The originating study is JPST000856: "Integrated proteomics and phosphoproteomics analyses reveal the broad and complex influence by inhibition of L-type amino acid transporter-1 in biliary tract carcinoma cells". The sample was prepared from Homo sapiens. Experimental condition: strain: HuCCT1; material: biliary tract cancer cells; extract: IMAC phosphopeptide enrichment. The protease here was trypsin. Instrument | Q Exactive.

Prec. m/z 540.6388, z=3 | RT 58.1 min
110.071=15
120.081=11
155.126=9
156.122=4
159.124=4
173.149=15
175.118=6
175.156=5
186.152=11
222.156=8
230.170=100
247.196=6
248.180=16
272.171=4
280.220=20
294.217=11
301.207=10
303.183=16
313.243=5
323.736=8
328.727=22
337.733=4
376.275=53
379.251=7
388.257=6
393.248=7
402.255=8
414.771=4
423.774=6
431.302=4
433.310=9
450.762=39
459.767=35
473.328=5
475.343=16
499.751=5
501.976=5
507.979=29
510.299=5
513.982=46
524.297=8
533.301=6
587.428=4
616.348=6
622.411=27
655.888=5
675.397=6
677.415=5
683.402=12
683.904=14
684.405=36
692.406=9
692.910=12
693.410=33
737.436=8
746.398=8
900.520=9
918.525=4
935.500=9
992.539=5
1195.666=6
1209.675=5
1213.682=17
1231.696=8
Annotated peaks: y1 +K[TMT6plex] at 376.275 | y2 +V at 475.343 | y3 +F at 622.411 | y4 +D at 737.436 | b1 +[TMT6plex]-K[TMT6plex] at 587.428 | b1(2+) at 294.217 | b4(2+) +S[Phospho]ED at 499.751 | y6-H3PO4 at 935.500 | b2-H3PO4(2+) at 328.727 | b3-H3PO4(2+) at 393.248 | b4-H3PO4 at 900.520 | b4-H3PO4(2+) at 450.762 | b5-H3PO4(2+) at 524.297 | parent-H3PO4(3+) at 507.979 | immonium F at 120.081 | intact tag at 230.170
Plausible peptides:
#1 [TMT6plex]-K[TMT6plex]S[Phospho]EDFVK[TMT6plex]	0.99
Modifications: a TMT 6/10/11-plex tag on the N-terminus, a TMT 6/10/11-plex tag on K1, phosphorylation on S2 and a TMT 6/10/11-plex tag on K7; Elemental formula: C62[13C]12H122N12[15N]3O22P; Calculated monoisotopic mass: 1618.8940 Da; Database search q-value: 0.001; Organism: Homo sapiens; Measured neutral mass: 1618.895 Da; Order not shown by the fragments: S2-E3